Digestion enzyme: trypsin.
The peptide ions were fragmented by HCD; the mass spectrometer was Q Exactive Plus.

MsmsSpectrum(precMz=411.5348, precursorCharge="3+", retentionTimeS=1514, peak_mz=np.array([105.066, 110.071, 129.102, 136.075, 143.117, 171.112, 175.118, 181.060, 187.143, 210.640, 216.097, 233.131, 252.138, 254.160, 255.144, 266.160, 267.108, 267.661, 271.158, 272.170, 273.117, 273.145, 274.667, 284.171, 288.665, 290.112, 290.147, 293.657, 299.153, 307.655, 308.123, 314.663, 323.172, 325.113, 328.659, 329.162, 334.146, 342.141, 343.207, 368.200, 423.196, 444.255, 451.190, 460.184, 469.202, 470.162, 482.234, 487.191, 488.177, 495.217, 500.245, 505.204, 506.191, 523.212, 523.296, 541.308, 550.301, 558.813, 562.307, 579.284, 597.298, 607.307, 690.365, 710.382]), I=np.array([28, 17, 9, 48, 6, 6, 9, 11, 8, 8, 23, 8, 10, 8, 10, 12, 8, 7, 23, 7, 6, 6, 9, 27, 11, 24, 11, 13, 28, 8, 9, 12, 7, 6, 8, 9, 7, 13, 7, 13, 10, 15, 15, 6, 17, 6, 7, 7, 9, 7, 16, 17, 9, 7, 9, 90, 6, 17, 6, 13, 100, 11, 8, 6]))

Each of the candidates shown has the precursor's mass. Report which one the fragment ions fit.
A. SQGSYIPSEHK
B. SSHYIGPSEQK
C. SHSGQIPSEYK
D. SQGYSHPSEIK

Which one? A, SQGSYIPSEHK. b and y ions with a match: 8 for A, 0 for B, 0 for C and 4 for D.

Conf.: confident
Fragment annotation:
imm H: 110.071
y1-H2O: 129.102
imm Y: 136.075
b2: 216.097
y2-H2O: 266.160
b3: 273.117
y2: 284.171
internal GSY-H2O: 290.112
y5-H2O^2: 290.147
y5^2: 299.153
internal GSY: 308.123
b4-H2O: 342.141
internal PSEH: 451.190
y4-H2O: 482.234
a5: 495.217
y4: 500.245
b5-H2O: 505.204
b5-NH3: 506.191
b5: 523.212
y5-H2O: 579.284
y5: 597.298
y6: 710.382